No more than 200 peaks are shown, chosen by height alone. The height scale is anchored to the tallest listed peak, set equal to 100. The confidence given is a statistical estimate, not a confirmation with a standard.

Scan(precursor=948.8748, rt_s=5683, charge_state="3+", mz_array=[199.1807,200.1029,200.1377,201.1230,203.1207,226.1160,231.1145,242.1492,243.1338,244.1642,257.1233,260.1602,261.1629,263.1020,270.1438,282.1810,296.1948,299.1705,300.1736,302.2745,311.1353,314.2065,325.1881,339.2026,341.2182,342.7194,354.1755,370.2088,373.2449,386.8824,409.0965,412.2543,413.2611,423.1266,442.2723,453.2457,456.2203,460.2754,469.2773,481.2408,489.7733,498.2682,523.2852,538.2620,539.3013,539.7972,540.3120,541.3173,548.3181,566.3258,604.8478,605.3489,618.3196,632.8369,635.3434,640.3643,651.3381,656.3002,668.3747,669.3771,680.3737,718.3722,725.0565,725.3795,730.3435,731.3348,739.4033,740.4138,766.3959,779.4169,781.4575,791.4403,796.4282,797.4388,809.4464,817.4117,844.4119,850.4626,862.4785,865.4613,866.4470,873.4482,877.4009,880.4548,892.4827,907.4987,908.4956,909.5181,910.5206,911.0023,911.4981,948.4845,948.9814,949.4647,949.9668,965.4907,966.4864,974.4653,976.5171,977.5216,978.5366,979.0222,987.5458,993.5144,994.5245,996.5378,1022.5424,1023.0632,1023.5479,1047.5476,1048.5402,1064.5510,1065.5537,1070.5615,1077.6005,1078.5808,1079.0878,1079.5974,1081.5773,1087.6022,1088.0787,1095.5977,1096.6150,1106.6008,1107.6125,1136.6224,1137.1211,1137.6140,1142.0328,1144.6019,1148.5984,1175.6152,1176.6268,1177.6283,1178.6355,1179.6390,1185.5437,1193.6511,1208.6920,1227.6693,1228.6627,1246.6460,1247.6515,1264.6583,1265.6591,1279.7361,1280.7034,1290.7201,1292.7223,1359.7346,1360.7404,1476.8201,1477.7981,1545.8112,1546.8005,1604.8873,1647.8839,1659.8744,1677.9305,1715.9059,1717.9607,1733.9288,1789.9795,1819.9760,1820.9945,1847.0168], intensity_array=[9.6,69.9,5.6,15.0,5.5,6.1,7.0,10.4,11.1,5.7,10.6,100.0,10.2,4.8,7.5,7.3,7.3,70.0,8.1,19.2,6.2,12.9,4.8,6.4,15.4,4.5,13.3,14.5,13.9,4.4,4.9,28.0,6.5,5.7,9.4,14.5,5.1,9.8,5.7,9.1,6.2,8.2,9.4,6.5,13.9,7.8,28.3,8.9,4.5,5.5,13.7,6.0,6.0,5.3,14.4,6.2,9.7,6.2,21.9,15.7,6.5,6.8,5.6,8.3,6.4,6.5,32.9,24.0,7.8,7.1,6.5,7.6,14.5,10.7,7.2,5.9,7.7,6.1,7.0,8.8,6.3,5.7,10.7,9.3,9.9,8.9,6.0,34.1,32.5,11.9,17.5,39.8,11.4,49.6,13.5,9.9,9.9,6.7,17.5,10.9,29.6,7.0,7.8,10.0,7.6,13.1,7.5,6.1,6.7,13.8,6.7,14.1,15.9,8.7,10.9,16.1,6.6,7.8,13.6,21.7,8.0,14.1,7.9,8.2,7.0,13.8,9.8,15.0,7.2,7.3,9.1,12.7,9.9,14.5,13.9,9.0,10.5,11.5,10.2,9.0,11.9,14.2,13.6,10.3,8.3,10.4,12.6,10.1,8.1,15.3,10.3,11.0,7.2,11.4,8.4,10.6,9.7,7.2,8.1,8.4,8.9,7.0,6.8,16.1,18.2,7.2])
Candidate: AQVLQQAGISVLAQANARPQQVLSLLQ, probability 0.99
Mods: none
Molecular formula: C124H214N38O38
Calculated monoisotopic mass: 2843.5981 Da
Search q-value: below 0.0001
Fragment annotation:
| m/z | ion |
|---|---|
| 200.1029 | b2 |
| 201.1230 | int. IS |
| 226.1160 | int. PQ |
| 242.1492 | y2-H2O |
| 243.1338 | y2-NH3 |
| 257.1233 | int. QQ |
| 260.1602 | y2 |
| 261.1629 | y2 isotope |
| 296.1948 | int. LSL-H2O |
| 299.1705 | b3 |
| 300.1736 | b3 isotope |
| 314.2065 | int. LSL |
| 341.2182 | int. QVL |
| 354.1755 | int. PQQ |
| 370.2088 | int. LQQ |
| 373.2449 | y3 |
| 412.2543 | b4 |
| 413.2611 | b4 isotope |
| 442.2723 | y4-H2O |
| 453.2457 | int. PQQV |
| 460.2754 | y4 |
| 469.2773 | int. QVLQ |
| 523.2852 | b5-NH3 |
| 540.3120 | b5 |
| 541.3173 | b5 isotope |
| 566.3258 | int. PQQVL |
| 651.3381 | b6-NH3 |
| 668.3747 | b6 |
| 669.3771 | b6 isotope |
| 739.4033 | b7 |
| 779.4169 | b8-NH3 |
| 796.4282 | b8 |
| 797.4388 | b8 isotope |
| 892.4827 | b9-NH3 |
| 909.5181 | b9 |
| 910.5206 | b9 isotope |
| 978.5366 | b10-H2O |
| 996.5378 | b10 |
| 1023.0632 | b20++ |
| 1077.6005 | b11-H2O |
| 1078.5808 | b11-NH3 |
| 1095.5977 | b11 |
| 1136.6224 | b22++ |
| 1137.1211 | b22++ isotope |
| 1137.6140 | b22++ 2nd isotope |
| 1208.6920 | b12 |
| 1227.6693 | b24-H2O++ |
| 1279.7361 | b13 |
| 1819.9760 | b18 |
| 1820.9945 | b18 isotope |

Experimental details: Enzymatic digestion was performed using trypsin. Instrument and fragmentation method: Q Exactive HF-X, HCD.